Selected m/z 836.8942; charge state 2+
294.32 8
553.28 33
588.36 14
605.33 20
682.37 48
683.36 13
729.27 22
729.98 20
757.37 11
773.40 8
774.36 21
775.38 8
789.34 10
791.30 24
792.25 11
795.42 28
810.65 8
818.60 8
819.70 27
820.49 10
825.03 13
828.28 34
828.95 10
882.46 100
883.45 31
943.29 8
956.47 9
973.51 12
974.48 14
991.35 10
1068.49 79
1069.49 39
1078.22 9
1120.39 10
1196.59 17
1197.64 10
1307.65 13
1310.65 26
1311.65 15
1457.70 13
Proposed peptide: TNFNQWSIEC[Carbamidomethyl]VFK (99%)
Molecular formula: C76H109N19O22S | Share of listed intensity explained: 81% | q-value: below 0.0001 | Residues whose order the peaks leave open: T1-N2, C10-V11, F12-K13
Fragment annotation: {"294.32": "y_2+", "553.28": "y_4+", "588.36": "b_5-NH3+", "605.33": "b_5+", "682.37": "y_5+", "683.36": "y_5+ 13C", "729.27": "y_11++", "773.40": "b_6-H2O+", "774.36": "b_6-NH3+", "775.38": "b_6-NH3+ 13C", "791.30": "b_6+", "792.25": "b_6+ 13C", "795.42": "y_6+", "828.28": "p-H2O++", "882.46": "y_7+", "883.45": "y_7+ 13C", "973.51": "b_8-H2O+", "974.48": "b_8-NH3+", "991.35": "b_8+", "1068.49": "y_8+", "1069.49": "y_8+ 13C", "1120.39": "b_9+", "1196.59": "y_9+", "1197.64": "y_9+ 13C", "1310.65": "y_10+", "1311.65": "y_10+ 13C", "1457.70": "y_11+"}

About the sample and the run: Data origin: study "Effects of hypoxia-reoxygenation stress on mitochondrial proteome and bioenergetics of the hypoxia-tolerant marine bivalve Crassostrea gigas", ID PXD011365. The origin of the sample is Magallana gigas. Experimental condition: material: gill mitochondria; extract: phosphoprotein-enriched mitochondrial proteins. The sample was digested using trypsin. Expect fragment mass errors of up to 0.5 m/z.